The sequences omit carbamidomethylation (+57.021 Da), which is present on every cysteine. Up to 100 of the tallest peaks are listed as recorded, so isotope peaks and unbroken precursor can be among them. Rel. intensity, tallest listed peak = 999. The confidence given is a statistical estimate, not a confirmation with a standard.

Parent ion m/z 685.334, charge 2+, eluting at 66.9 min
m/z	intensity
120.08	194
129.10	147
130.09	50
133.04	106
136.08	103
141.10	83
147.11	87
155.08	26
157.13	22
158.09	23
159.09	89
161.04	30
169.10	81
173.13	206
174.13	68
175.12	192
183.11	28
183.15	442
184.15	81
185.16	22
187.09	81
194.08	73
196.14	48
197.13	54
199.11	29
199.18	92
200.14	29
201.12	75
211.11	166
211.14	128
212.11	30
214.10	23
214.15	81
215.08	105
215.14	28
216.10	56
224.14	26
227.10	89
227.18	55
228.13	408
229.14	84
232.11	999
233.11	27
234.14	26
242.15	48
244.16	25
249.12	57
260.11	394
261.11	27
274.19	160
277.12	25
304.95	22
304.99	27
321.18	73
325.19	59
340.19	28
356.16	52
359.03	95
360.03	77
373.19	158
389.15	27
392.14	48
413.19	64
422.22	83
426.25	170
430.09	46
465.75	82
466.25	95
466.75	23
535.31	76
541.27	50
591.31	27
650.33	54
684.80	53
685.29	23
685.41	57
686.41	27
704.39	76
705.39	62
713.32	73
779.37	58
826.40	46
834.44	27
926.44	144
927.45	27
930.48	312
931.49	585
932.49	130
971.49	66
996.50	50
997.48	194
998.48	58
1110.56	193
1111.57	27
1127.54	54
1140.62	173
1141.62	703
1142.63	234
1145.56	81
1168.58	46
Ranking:
#1 CVLAFEDLTSSK - 99%
Molecular formula: C59H96N14O21S
Calculated monoisotopic mass: 1368.6595 Da
Matched intensity: 30%
Bonds covered: 10 of 11
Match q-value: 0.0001
Protein: mRNA export factor GLE1 (Gle1, Q8R322)
Protein positions: 401-412
Species: Mus musculus
Peak annotations: 232.11 (a2) | 260.11 (b2) | 997.48 (y9) | 120.08 (F immonium) | 1110.56 (y10) | 373.19 (b3) | 129.10 (y1-H2O) | 926.44 (y8) | 133.04 (a1) | 147.11 (y1) | 422.22 (y4) | 535.31 (y5) | 321.18 (y3) | 779.37 (y7) | 998.48 (y9 iso1) | 650.33 (y6) | 130.09 (y1-NH3) | 392.14 (int(FED)) | 233.11 (a2 iso1) | 1111.57 (y10 iso1) | 261.11 (b2 iso1) | 927.45 (y8 iso1) | 234.14 (y2)
Probably mixed in: VQPIPELSELSR (2+), giving 175.12 (y1) | 228.13 (b2) | 325.19 (b3) | 591.31 (y5) | 704.39 (y6) | 930.48 (y8) | 1140.62 (y10)

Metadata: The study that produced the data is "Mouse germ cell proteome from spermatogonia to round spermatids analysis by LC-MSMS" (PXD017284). The specimen is from Mus musculus. Recorded for this sample: material: male germ cells; fraction: fraction 2. Proteins were subjected to digestion with trypsin. The fragmentation method was HCD, and the measurements were made on Q Exactive HF.